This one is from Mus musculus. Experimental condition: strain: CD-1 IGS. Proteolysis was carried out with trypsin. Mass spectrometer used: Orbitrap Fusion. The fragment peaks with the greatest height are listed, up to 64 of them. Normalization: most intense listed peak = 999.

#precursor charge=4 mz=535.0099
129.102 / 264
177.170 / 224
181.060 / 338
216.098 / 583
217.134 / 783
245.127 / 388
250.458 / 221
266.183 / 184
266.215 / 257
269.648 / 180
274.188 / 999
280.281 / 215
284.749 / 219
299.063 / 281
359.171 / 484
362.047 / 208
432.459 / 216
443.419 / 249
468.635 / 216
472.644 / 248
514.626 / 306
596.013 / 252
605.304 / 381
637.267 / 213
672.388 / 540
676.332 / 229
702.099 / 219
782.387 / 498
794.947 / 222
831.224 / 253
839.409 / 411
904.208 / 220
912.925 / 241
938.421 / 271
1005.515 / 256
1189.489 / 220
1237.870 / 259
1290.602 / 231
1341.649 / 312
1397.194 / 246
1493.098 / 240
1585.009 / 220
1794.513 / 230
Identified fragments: 216.098 is b2 | 274.188 is y2 | 359.171 is internal-PFN | 605.304 is y10++ | 782.387 is y14++ | 839.409 is y15++ | 912.925 is y16++
Best candidate: SQPFNPDAAQANKNHQDVR
Conf.: 90%
Alternative assignments: none
Mass error: +0.4 ppm
Share of listed intensity explained: 27%
Protein: Rap guanine nucleotide exchange factor 4 (Rapgef4, Q9EQZ6)
Protein's organism: Mus musculus